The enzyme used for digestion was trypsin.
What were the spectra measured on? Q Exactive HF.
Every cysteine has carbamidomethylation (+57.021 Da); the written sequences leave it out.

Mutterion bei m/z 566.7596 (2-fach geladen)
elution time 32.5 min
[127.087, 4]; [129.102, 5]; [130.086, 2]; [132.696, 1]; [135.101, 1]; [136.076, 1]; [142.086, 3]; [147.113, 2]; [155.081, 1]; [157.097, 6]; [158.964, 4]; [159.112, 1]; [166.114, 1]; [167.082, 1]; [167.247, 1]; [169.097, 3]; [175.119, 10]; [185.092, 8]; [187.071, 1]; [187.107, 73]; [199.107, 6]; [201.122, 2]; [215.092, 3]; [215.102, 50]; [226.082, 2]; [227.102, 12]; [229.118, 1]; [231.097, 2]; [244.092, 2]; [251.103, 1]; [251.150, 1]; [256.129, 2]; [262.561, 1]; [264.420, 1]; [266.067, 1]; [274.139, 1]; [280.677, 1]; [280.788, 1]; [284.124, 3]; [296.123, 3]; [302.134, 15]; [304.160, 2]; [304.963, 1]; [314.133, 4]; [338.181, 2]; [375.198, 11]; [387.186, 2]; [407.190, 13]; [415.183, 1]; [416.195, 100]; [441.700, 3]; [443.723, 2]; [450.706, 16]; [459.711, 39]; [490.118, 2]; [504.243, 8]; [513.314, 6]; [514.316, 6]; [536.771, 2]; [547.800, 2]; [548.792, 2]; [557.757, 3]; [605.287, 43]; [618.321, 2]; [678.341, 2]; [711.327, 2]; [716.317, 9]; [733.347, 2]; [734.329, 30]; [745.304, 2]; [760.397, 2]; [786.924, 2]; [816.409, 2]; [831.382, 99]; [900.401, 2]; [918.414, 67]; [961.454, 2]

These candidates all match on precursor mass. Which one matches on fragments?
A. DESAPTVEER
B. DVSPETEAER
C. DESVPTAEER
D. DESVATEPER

B = DVSPETEAER. The b and y ions that match come to 2 for A, 12 for B, 4 for C and 2 for D.

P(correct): 99%
Ions assigned:
* 175.12 = y1
* 304.16 = y2
* 375.20 = y3
* 504.24 = y4
* 605.29 = y5
* 734.33 = y6
* 831.38 = y7
* 416.20 = y7^2
* 918.41 = y8
* 459.71 = y8^2
* 215.10 = b2
* 302.13 = b3
* 716.32 = y6-H2O
* 407.19 = y7-H2O^2
* 900.40 = y8-H2O
* 450.71 = y8-H2O^2
* 284.12 = b3-H2O
* 187.11 = a2
* 274.14 = a3
* 557.76 = precursor-H2O^2
* 157.10 = int. SP-CO
* 167.08 = int. SP-H2O
* 185.09 = int. SP
* 199.11 = int. PE-CO
* 227.10 = int. PE
* 231.10 = int. ET
* 296.12 = int. SPE-H2O
* 314.13 = int. SPE
* 415.18 = int. SPET